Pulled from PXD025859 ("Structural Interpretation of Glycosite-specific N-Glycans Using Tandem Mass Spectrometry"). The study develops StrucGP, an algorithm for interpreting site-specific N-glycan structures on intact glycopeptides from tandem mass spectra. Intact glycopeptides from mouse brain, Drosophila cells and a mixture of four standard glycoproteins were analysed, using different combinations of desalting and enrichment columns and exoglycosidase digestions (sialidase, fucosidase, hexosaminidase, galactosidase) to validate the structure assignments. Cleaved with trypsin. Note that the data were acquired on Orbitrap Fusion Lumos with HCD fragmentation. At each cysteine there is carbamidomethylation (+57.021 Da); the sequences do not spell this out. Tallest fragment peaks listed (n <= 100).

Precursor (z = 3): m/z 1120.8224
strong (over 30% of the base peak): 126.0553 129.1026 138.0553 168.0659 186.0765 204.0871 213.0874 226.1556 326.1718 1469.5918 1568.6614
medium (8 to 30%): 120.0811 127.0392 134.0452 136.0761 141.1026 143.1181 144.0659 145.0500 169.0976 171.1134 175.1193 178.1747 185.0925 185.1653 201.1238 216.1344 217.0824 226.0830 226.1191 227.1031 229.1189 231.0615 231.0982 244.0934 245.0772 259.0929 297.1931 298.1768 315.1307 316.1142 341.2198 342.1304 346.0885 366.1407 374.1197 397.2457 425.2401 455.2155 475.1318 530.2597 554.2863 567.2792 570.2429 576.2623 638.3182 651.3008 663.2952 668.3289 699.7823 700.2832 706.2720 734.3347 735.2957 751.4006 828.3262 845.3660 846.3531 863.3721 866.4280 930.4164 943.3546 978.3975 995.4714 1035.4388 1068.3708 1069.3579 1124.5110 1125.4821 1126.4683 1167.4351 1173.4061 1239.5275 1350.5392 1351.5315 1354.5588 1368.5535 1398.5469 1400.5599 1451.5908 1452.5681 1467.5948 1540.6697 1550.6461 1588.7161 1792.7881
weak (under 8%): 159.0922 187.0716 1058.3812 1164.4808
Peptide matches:
* APKPEDIDEEDDDVPDLVENFDEASKN[+0.9840]EAN, 0.50
* APKPEDIDEEDDDVPDLVENFDEASKNEAN[+0.9840], 0.45
These differ only in where the modification sits.
Neutral mass: 3359.445 Da
What each peak is under the best match: imm(F) at 120.0811, a2 at 141.1026, b2 at 169.0976, y2-NH3 at 187.0716, b3 at 297.1931, y3-H2O at 315.1307, y3-NH3 at 316.1142, int. PDL at 326.1718, int. PED at 342.1304, int. DDD at 346.0885, int. DEE at 374.1197, int. VPDL at 425.2401, int. PEDI at 455.2155, int. EDDD at 475.1318, int. PDLVE at 554.2863, int. PKPED at 567.2792, int. PEDID at 570.2429, y5 at 576.2623, b6 at 638.3182, y6 at 663.2952, int. PDLVEN at 668.3289, y7 at 734.3347, b13++ at 735.2957, b7 at 751.4006, y8-H2O at 845.3660, y8-NH3 at 846.3531, y8 at 863.3721, b8 at 866.4280, y9 at 978.3975, b9 at 995.4714, b10 at 1124.5110, y10 at 1125.4821, b11 at 1239.5275, y12-H2O at 1350.5392, y12-NH3 at 1351.5315, b12 at 1354.5588, y12 at 1368.5535, b13-H2O at 1451.5908, b13-NH3 at 1452.5681, b13 at 1469.5918, a14 at 1540.6697, b14-H2O at 1550.6461, b14 at 1568.6614, y16 at 1792.7881